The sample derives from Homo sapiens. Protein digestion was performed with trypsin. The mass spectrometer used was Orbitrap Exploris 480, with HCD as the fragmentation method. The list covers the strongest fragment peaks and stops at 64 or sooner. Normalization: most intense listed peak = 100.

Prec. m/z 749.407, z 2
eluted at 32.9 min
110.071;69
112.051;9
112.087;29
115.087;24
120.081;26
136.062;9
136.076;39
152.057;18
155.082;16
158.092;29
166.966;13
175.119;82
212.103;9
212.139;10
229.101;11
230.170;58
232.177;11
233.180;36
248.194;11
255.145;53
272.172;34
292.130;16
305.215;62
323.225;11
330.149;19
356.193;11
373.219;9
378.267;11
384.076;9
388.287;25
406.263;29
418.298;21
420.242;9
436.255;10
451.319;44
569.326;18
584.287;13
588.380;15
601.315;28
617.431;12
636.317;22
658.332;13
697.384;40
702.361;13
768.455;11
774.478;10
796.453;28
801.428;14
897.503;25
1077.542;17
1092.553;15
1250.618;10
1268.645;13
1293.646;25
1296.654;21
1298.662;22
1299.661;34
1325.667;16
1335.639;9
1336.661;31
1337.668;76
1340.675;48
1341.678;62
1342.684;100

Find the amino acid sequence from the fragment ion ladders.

Precursor m/z 749.407 at 2+ works out to 1496.799 Da neutral mass.

The y ladder begins at 19.018 (water plus a proton) and is read from the C-terminus:
y1 175.119: +156.101 = R
y2 272.172: +97.053 = P
y3 373.219: +101.047 = T
y5 601.315: +228.096 = a mass that would fit D + L/I, or E + V, or M + P, or N + N
y6 702.361: +101.046 = T
y7 801.428: +99.067 = V
y9 1092.553: +291.125 = a mass that would fit Q + Y
Spacing between the final y ion and MH+: 405.25 = T with the terminal +304.21

b ions, from the N-terminus, starting at a proton (1.007):
b1 406.263: +405.256 = T with the terminal +304.21
b2 569.326: +163.063 = Y
b3 697.384: +128.058 = Q
b4 796.453: +99.069 = V
b5 897.503: +101.050 = T

Reading, N- to C-terminus: (tmtpro)-TYQVT<228.096>TPR (unresolved stretches are given as masses).

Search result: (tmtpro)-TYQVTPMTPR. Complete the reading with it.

PM accounts for the 228.096 gap (calc. 228.093).
Peptide mass: 1496.798 Da (calculated).

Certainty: 99%
Interpreted peaks:
| m/z | ion |
|---|---|
| 175.119 | y1 |
| 305.215 | whole tag |
| 255.145 | y2-17 |
| 697.384 | b3 |
| 136.076 | Imm-Y |
| 272.172 | y2 |
| 406.263 | b1 |
| 112.087 | Imm-R-17 |
| 158.092 | y1-17 |
| 601.315 | y5 |
| 796.453 | b4 |
| 897.503 | b5 |
| 330.149 | internal TPM |
| 569.326 | b2 |
| 1092.553 | y9 |
| 801.428 | y7 |
| 584.287 | y5-17 |
| 702.361 | y6 |
| 356.193 | y3-17 |
| 768.455 | a4 |
| 378.267 | a1 |
| 373.219 | y3 |